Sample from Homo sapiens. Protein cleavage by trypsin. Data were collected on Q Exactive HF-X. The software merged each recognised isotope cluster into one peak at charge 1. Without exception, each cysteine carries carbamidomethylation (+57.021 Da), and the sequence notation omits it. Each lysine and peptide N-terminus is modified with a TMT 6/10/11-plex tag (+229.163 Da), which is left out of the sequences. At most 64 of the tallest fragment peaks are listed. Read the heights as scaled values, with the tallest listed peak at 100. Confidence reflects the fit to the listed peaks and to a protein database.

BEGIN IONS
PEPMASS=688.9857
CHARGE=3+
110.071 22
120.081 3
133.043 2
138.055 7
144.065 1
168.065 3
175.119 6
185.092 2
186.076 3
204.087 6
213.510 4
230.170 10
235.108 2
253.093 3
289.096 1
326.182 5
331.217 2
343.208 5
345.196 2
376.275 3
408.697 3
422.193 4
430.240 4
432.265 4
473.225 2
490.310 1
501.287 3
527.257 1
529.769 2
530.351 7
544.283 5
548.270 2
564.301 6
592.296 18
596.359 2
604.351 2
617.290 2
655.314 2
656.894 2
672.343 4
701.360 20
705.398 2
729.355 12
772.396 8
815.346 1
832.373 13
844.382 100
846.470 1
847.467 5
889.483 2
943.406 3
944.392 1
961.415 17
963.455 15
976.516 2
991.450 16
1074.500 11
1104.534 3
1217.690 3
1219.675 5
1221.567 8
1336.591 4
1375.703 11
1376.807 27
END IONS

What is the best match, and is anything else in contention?
TTCHDFLECQNSPAR
How sure: 99%
Lower-ranked matches: n/a

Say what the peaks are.
175.119 y1
343.208 y3
430.240 y4
544.283 y5
672.343 y6
832.373 y7
961.415 y8
1074.500 y9
1221.567 y10
1336.591 y11
331.217 b1
432.265 b2
592.296 b3
729.355 b4
844.382 b5
991.450 b6
1104.534 b7
617.290 b8(2+)
326.182 y3-17
527.257 y5-17
655.314 y6-17
815.346 y7-17
943.406 y8-18
944.392 y8-17
564.301 a3
701.360 a4
963.455 a6
185.092 internal SP
253.093 internal HD
289.096 internal CQ
110.071 immonium H
120.081 immonium F
133.043 immonium C(cam)
230.170 cleaved tag